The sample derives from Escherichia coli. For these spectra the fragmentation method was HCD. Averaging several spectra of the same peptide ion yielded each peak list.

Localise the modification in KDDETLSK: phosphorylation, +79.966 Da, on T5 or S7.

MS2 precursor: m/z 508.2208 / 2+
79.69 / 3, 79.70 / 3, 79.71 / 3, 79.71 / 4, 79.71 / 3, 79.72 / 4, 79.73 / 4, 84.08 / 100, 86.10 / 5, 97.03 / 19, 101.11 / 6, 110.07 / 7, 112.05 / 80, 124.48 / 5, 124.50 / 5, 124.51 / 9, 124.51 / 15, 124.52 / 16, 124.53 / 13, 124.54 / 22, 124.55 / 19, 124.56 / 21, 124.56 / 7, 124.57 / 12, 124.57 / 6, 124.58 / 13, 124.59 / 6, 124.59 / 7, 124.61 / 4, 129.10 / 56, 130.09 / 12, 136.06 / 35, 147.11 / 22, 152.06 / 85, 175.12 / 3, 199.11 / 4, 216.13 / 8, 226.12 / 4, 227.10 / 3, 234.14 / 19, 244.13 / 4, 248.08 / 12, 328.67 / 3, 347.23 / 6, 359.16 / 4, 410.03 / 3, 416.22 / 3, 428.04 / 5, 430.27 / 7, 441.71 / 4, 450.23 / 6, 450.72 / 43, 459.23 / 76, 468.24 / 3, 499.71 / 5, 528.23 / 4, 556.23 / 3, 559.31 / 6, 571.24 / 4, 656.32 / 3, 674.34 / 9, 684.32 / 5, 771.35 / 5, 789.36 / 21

T5 fits y2 at 234.14 and y3 at 347.23; the alternative, S7, fails to. Result: site T5, KDDET[+79.9663]LSK.

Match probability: 0.98
What each peak is:
ion	m/z
immonium K-NH3	84.08
immonium L/I	86.10
a1	101.11
y1-H2O	129.10
y1-NH3	130.09
y1	147.11
a2	216.13
b2-H2O	226.12
b2-NH3	227.10
y2	234.14
b2	244.13
y3	347.23
b3	359.16
y4-H3PO4	430.27
precursor-H3PO4++	459.23
precursor-NH3++	499.71
y5-H3PO4	559.31
b5-H3PO4	571.24
y6-H3PO4	674.34
b6-H3PO4	684.32
b7-H3PO4	771.35
y7-H3PO4	789.36